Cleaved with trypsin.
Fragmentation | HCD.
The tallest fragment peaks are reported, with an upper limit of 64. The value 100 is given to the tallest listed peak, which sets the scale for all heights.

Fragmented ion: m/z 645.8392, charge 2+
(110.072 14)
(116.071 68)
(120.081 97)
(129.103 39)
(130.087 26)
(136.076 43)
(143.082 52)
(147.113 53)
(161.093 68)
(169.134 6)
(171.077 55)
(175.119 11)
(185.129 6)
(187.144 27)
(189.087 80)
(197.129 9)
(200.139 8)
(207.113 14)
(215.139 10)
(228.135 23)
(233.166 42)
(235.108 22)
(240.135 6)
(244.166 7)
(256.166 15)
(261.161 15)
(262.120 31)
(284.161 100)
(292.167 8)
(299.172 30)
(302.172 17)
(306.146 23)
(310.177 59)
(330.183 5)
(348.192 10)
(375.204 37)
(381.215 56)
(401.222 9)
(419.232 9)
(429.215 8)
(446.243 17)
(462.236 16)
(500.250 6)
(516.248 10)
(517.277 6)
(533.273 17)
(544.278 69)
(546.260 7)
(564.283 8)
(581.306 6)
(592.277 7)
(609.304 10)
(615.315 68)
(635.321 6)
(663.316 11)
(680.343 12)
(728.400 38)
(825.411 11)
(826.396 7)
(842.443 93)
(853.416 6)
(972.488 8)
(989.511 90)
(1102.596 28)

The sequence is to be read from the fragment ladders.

At charge 2+, a precursor m/z of 645.8392 gives a neutral mass of 1289.664 Da.

y ions: C-terminus first, starting mass water plus a proton (19.018):
y1 147.113: +128.095 = K
y2 310.177: +163.064 = Y
y3 381.215: +71.038 = A
y4 544.278: +163.063 = Y
y5 615.315: +71.037 = A
y6 728.400: +113.085 = L/I
y7 842.443: +114.043 = N
y8 989.511: +147.068 = F
y9 1102.596: +113.085 = L/I
MH+ minus the last y ion: 188.08 = maybe G + M, or S + T; order not shown

Starting from a proton (1.007), the b series reads from the N-terminus:
b2 189.087: +188.080 = maybe G + M, or S + T; order not shown
b3 302.172: +113.085 = L/I

That gives [gap 188.080]LFNLAYAYK; these steps do not settle the rest. Any L could be I.

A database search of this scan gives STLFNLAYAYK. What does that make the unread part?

The gap of 188.080 is ST, calculated 188.080.
Peptide mass: 1289.666 Da (calculated).

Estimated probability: 0.99
Annotation: b3-H2O (284.16); immonium F (120.08); y7 (842.44); y8 (989.51); b2 (189.09); y4 (544.28); a2 (161.09); y5 (615.32); y2 (310.18); y3 (381.22); b2-H2O (171.08); y1 (147.11); immonium Y (136.08); int. LF-CO (233.17); y1-H2O (129.10); y6 (728.40); int. LFN (375.20); int. FN (262.12); int. NLA (299.17); y9 (1102.60); int. TL-CO (187.14); y1-NH3 (130.09); int. NL (228.14); int. AYA (306.15); int. AY (235.11); b3 (302.17); int. FNLA (446.24); int. NLAY (462.24); int. LF (261.16); int. AY-CO (207.11); y7-NH3 (825.41); int. TL (215.14); int. LAY (348.19); int. LAYA (419.23); int. TL-H2O (197.13); int. NL-CO (200.14); y8-NH3 (972.49); y2-H2O (292.17); b5-NH3 (546.26); int. LA (185.13)